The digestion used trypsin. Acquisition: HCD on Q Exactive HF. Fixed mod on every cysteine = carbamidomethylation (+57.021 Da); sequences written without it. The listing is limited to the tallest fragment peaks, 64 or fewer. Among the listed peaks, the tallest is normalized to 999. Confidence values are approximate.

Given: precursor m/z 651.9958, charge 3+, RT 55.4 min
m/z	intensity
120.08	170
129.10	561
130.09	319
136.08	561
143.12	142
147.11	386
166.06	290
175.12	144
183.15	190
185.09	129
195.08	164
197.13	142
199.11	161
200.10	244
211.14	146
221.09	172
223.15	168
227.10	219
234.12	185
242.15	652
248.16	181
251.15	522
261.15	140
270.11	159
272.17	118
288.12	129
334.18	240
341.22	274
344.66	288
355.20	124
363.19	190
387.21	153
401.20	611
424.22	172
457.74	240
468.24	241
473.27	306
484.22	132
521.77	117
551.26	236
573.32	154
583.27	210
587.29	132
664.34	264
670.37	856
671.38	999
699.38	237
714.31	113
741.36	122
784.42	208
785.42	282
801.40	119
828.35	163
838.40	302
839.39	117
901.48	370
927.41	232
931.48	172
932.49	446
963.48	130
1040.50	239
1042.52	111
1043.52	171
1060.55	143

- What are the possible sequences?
  1. IHQDGIHILVNMN(deam)GYTK [confident]

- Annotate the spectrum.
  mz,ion
129.10,y1-H2O+
130.09,y1-NH3+
136.08,immonium Y
147.11,y1+
223.15,a2+
248.16,y2+
251.15,b2+
401.20,b7++
457.74,b8++
468.24,y4+
551.26,b5+
583.27,y5+
664.34,b6+
714.31,y6+
801.40,b7+
828.35,y7+
927.41,y8+
1040.50,y9+

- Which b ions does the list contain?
  b2, b5, b6, b7 and b8.

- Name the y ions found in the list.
  y1, y2, y4, y5, y6, y7, y8 and y9.

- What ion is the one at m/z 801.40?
  At m/z 801.40 the ion is b7+, which denotes the first 7 residues (IHQDGIH), charge 1+.